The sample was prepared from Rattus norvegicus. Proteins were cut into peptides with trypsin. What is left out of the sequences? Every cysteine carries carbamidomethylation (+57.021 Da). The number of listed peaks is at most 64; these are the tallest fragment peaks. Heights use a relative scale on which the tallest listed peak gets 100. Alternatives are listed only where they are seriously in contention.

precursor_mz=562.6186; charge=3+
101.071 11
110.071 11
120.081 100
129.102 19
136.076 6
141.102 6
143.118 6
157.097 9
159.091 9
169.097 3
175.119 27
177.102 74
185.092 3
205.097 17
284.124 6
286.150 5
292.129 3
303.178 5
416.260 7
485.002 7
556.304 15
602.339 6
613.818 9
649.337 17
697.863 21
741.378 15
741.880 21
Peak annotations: y1 +R (175.119), y2 +Q (303.178), y3 +L (416.260), y4 +W (602.339), y9²⁺ (613.818), y10²⁺ +A (649.337), y11²⁺ +P (697.863), y12²⁺ +S (741.378), b2 +GF (205.097), b3 +S (292.129), y2-NH3 (286.150), a2 (177.102), int(PA-CO) (141.102), int(SP-CO) (157.097), int(PA) (169.097), int(SP) (185.092), imm. Q (101.071), imm. F (120.081), imm. W (159.091), y12²⁺ iso1 (741.880)
Proposed peptide: GFSPADIFVQWLQR with a sodium ion in place of a proton (+21.982 Da); the site is not settled (prob. 0.90)
Neutral mass: 1684.834 Da